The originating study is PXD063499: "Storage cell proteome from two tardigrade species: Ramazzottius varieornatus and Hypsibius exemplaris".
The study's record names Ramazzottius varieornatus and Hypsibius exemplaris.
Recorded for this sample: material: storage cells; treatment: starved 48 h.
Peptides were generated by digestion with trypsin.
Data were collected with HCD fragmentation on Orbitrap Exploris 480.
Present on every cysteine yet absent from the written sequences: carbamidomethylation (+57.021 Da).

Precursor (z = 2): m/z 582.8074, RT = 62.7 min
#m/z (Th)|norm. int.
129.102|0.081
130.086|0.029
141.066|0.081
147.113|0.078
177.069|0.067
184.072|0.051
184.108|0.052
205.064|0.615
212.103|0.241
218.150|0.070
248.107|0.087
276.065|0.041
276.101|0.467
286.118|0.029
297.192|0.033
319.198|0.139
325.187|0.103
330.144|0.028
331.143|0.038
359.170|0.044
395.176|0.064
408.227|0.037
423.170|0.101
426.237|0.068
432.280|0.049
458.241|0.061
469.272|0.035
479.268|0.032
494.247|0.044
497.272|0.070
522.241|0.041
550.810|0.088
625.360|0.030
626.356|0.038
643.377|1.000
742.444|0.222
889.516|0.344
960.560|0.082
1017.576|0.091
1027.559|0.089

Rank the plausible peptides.
  M(+15.99)GAFVPNITAK 99%

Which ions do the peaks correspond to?
147.113 [y1]; 218.150 [y2]; 319.198 [y3]; 432.280 [y4]; 643.377 [y6]; 742.444 [y7]; 889.516 [y8]; 960.560 [y9]; 1017.576 [y10]; 205.064 [b2]; 276.101 [b3]; 423.170 [b4]; 522.241 [b5]; 129.102 [y1-H2O]; 130.086 [y1-NH3]; 625.360 [y6-H2O]; 626.356 [y6-NH3]; 141.066 [b2-CH4SO]; 212.103 [b3-CH4SO]; 359.170 [b4-CH4SO]; 458.241 [b5-CH4SO]; 177.069 [a2]; 248.107 [a3]; 395.176 [a4]; 550.810 [prec-CH4SO++]; 325.187 [int. PNI]; 426.237 [int. PNIT]; 497.272 [int. PNITA]

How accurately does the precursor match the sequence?
The error is -0.5 ppm relative to the theoretical m/z of 582.8077.

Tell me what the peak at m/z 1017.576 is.
The peak at m/z 1017.576 is assigned to y10, which represents the last 10 residues (GAFVPNITAK), charge 1+.

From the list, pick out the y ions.
y1, y2, y3, y4, y6, y7, y8, y9 and y10.

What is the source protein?
palmitoyl-protein hydrolase (RvY_10435-1, A0A1D1VEU5, Ramazzottius varieornatus), residues 233 to 243.